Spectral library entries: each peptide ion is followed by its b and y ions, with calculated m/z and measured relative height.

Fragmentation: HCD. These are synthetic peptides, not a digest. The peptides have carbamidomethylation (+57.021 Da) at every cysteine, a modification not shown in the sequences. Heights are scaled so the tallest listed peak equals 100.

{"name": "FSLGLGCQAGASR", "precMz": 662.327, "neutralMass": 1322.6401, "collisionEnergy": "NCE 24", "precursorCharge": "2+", "x": [175.119, 235.108, 262.151, 333.188, 348.192, 390.210, 403.682, 405.213, 460.224, 461.247, 488.735, 518.297, 545.277, 575.319, 588.793, 589.305, 735.349, 749.336, 806.357, 863.408, 919.441, 934.445, 976.463, 1062.504, 1089.547, 1176.579], "intensity": [3.0, 14.0, 8.0, 3.0, 2.0, 15.0, 2.0, 15.0, 6.0, 12.0, 13.0, 10.0, 67.0, 2.0, 11.0, 16.0, 1.0, 18.0, 100.0, 1.0, 19.0, 2.0, 50.0, 1.0, 9.0, 3.0], "ann": ["y1", "b2", "y2", "y3", "b3", "y4", "y8^2", "b4", "y9^2", "y5", "y10^2", "b5", "y11^2", "b6", "y12^2", "y6", "b7", "y7", "y8", "b8", "y9", "b9", "y10", "b11", "y11", "y12"]}

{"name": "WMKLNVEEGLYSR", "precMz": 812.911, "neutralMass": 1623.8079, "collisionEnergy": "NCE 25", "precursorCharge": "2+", "x": [318.127, 446.222, 559.306, 595.320, 654.351, 719.872, 724.362, 772.417, 853.405, 952.473, 1066.516, 1179.600, 1307.695], "intensity": [16.7, 8.3, 25.0, 16.7, 100.0, 25.0, 16.7, 16.7, 41.7, 16.7, 58.3, 50.0, 16.7], "ann": ["b2", "b3", "b4", "y5", "y11^2", "y12^2", "y6", "b6", "y7", "y8", "y9", "y10", "y11"]}

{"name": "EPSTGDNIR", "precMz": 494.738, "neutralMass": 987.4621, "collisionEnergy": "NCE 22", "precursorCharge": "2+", "x": [175.119, 227.103, 288.203, 338.175, 381.691, 402.246, 430.217, 517.273, 574.294, 675.342, 762.374], "intensity": [18.0, 2.0, 10.0, 8.0, 52.0, 13.0, 9.0, 21.0, 100.0, 24.0, 36.0], "ann": ["y1", "b2", "y2", "y6^2", "y7^2", "y3", "y8^2", "y4", "y5", "y6", "y7"]}

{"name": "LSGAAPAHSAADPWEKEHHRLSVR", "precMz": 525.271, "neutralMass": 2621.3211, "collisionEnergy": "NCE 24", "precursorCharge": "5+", "x": [175.119, 201.123, 452.765, 492.932, 525.283, 581.334, 639.994, 645.855, 685.680, 709.359, 738.895, 741.710, 765.389, 787.421, 789.068, 808.076], "intensity": [1.0, 14.0, 2.0, 2.0, 100.0, 3.0, 4.0, 6.0, 3.0, 2.0, 3.0, 13.0, 3.0, 2.0, 2.0, 1.0], "ann": ["y1", "b2", "y7^2", "y11^3", "y12^3", "y9^2", "y16^3", "y10^2", "y17^3", "y18^3", "y11^2", "y19^3", "y20^3", "y12^2", "y21^3", "y22^3"]}

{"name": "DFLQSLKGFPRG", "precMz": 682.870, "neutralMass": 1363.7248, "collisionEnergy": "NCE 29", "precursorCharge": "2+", "x": [232.140, 263.103, 329.193, 376.187, 431.251, 476.262, 495.280, 504.245, 533.283, 551.822, 591.277, 625.356, 645.354, 661.378, 704.361, 774.462, 861.494, 889.478, 989.553, 1036.546, 1102.637], "intensity": [2.0, 87.0, 38.0, 42.0, 10.0, 17.0, 38.0, 11.0, 100.0, 75.0, 15.0, 48.0, 11.0, 70.0, 5.0, 30.0, 71.0, 5.0, 43.0, 7.0, 10.0], "ann": ["y2", "b2", "y3", "b3", "y8^2", "y4", "y9^2", "b4", "y5", "y10^2", "b5", "y11^2", "b11^2", "y6", "b6", "y7", "y8", "b8", "y9", "b9", "y10"]}

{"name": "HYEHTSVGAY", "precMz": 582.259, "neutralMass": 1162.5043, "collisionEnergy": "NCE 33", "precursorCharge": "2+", "x": [182.081, 253.118, 301.130, 310.140, 334.643, 378.159, 409.208, 427.693, 430.172, 456.204, 491.723, 567.231, 668.279, 755.311, 854.379, 911.401, 982.438], "intensity": [68.0, 19.0, 14.0, 10.0, 29.0, 61.0, 3.0, 11.0, 10.0, 100.0, 22.0, 14.0, 10.0, 14.0, 9.0, 17.0, 11.0], "ann": ["y1", "y2", "b2", "y3", "b5^2", "b6^2", "y4", "b7^2", "b3", "b8^2", "b9^2", "b4", "b5", "b6", "b7", "b8", "b9"]}

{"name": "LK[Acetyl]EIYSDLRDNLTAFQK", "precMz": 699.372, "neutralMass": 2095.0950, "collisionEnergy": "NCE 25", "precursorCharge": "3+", "x": [147.113, 275.171, 284.197, 413.239, 422.240, 526.324, 594.325, 603.336, 660.849, 689.387, 704.365, 785.897, 837.938, 842.439, 891.446, 906.960, 992.013], "intensity": [2.0, 2.0, 31.0, 16.0, 1.0, 6.0, 1.0, 27.0, 2.0, 2.0, 8.0, 24.0, 1.0, 26.0, 3.0, 100.0, 11.0], "ann": ["y1", "y2", "b2", "b3", "y3", "b4", "y5", "y10^2", "y11^2", "b5", "y12^2", "y13^2", "b14^2", "y14^2", "b7", "y15^2", "y16^2"]}